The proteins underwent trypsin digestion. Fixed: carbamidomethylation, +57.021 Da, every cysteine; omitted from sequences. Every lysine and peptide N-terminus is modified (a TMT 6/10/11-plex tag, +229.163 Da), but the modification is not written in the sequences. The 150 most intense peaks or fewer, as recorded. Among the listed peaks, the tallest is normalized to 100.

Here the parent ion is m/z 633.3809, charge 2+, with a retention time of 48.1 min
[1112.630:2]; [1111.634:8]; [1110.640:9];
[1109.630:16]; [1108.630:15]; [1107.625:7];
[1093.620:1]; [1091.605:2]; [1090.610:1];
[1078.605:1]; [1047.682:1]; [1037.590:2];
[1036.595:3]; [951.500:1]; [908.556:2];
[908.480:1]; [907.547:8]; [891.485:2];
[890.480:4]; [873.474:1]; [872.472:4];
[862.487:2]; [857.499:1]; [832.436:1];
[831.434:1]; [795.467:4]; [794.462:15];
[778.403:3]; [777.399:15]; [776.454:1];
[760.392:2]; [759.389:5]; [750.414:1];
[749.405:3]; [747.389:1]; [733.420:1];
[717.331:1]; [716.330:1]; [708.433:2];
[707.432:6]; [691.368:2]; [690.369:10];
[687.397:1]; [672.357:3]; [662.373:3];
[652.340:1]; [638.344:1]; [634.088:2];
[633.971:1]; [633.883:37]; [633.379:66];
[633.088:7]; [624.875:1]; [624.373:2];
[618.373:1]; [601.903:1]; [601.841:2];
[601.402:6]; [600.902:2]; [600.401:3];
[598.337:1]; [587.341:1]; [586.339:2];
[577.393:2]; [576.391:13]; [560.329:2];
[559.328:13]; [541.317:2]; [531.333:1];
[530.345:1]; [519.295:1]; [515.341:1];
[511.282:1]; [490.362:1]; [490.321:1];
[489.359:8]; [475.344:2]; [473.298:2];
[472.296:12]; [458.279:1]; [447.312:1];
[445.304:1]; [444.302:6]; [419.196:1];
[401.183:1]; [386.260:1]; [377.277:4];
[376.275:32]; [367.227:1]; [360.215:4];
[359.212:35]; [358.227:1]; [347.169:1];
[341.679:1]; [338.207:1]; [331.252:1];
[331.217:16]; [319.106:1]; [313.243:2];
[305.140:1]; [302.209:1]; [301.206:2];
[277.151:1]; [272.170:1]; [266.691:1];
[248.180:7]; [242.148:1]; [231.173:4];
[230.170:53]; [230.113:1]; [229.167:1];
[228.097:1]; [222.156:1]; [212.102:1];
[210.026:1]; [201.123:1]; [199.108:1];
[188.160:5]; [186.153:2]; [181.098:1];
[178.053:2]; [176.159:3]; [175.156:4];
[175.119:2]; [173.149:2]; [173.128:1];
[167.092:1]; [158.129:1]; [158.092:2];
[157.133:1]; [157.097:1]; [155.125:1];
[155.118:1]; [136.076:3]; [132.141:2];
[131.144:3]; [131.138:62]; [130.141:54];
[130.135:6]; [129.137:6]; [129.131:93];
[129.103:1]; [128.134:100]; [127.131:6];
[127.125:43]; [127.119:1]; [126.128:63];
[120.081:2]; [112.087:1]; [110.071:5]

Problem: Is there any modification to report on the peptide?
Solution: None to report.

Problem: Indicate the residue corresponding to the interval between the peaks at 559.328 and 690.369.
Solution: For a gap of 131.041, the match is methionine (M), with residue mass 131.040.

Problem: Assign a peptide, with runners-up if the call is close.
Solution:
1. EISMSIK, 99%

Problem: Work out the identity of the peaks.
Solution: [(128.134, "reporter ion"), (129.131, "reporter ion"), (633.379, "precursor²⁺"), (126.128, "reporter ion"), (131.138, "reporter ion"), (130.141, "reporter ion"), (230.170, "tag ion"), (127.125, "reporter ion"), (633.883, "precursor²⁺ isotope"), (359.212, "b1"), (376.275, "y1"), (331.217, "a1"), (794.462, "y5"), (777.399, "b5"), (576.391, "y3"), (559.328, "b3"), (472.296, "b2"), (690.369, "b4"), (489.359, "y2"), (907.547, "y6"), (707.432, "y4"), (444.302, "a2"), (127.131, "reporter ion"), (129.137, "reporter ion"), (130.135, "reporter ion"), (759.389, "b5-H2O"), (890.480, "b6"), (795.467, "y5 isotope"), (231.173, "tag ion isotope"), (377.277, "y1 isotope"), (360.215, "b1 isotope"), (872.472, "b6-H2O"), (778.403, "b5 isotope"), (662.373, "a4"), (749.405, "a5"), (131.144, "reporter ion"), (672.357, "b4-H2O"), (560.329, "b3 isotope"), (862.487, "a6"), (577.393, "y3 isotope"), (691.368, "b4 isotope"), (541.317, "b3-H2O"), (132.141, "reporter ion isotope"), (624.373, "precursor-H2O²⁺"), (708.433, "y4 isotope"), (760.392, "b5-H2O isotope"), (473.298, "b2 isotope"), (908.556, "y6 isotope"), (891.485, "b6 isotope"), (531.333, "a3"), (490.362, "y2 isotope"), (776.454, "y5-H2O"), (750.414, "a5 isotope"), (127.119, "reporter ion"), (201.123, "int IS"), (445.304, "a2 isotope"), (173.128, "int IS-CO"), (419.196, "int ISMS"), (873.474, "b6-H2O isotope"), (624.875, "precursor-H2O²⁺ isotope")]

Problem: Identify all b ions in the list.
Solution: b1, b2, b3, b4, b5 and b6.

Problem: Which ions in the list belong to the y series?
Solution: y1, y2, y3, y4, y5 and y6.

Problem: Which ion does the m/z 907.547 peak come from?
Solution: m/z 907.547 is identified as y6, representing the last 6 residues (ISMSIK), charge 1+.